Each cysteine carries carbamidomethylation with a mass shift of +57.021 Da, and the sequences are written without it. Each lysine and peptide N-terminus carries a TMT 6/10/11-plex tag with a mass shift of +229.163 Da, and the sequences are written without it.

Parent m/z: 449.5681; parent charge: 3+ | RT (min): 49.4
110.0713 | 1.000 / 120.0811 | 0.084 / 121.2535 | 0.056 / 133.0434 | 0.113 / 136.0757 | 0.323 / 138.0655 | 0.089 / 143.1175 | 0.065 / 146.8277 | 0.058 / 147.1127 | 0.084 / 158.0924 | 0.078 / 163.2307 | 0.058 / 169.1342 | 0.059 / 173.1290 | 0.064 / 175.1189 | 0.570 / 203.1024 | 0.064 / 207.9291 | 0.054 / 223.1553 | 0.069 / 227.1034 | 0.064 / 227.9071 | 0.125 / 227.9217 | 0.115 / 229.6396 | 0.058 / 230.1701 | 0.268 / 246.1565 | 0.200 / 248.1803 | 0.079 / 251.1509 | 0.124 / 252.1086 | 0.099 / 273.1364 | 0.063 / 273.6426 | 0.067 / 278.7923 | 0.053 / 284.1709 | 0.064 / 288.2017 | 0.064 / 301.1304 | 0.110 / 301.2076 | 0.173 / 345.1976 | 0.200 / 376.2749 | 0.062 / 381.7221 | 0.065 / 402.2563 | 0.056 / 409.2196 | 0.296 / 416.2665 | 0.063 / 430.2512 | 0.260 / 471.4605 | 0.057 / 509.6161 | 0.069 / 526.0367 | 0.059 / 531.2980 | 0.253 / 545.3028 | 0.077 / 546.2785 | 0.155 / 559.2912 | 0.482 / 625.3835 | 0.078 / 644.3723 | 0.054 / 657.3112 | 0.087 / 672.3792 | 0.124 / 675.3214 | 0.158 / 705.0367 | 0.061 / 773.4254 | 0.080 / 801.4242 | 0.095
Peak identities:
- 175.1189: y1
- 246.1565: y2
- 409.2196: y3
- 546.2785: y4
- 273.6426: y4^2+
- 675.3214: y5
- 301.2076: b1
- 430.2512: b2
- 559.2912: b3
- 672.3792: b4
- 801.4242: b5
- 158.0924: y1-NH3
- 657.3112: y5-H2O
- 402.2563: a2
- 531.2980: a3
- 773.4254: a5
- 273.1364: int(HY-CO)
- 301.1304: int(HY)
- 110.0713: H immonium
- 136.0757: Y immonium
- 230.1701: intact tag
Top hit: AEEIEHYAR (99%)
Mods: only the fixed ones; Elemental formula: C56[13C]4H92N15[15N]O19; Monoisotopic mass: 1345.6829 Da; Precursor error: -0.3 ppm; From protein: NBAS subunit of NRZ tethering complex (NBAS, A2RRP1); Location: 850-858; Precursor neutral mass: 1345.682 Da

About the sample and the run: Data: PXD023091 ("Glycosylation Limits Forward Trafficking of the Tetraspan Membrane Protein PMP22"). The sample was prepared from Homo sapiens. Recorded for this sample: strain: HEK293; material: cell lysate; treatment: anti-myc co-immunoprecipitation (PMP22 bait); extract: anti-myc immunoprecipitate; method: TMT 6-plex, MudPIT LC-MS/MS. The peptides come from proteins digested with trypsin. Fragmentation was carried out by HCD.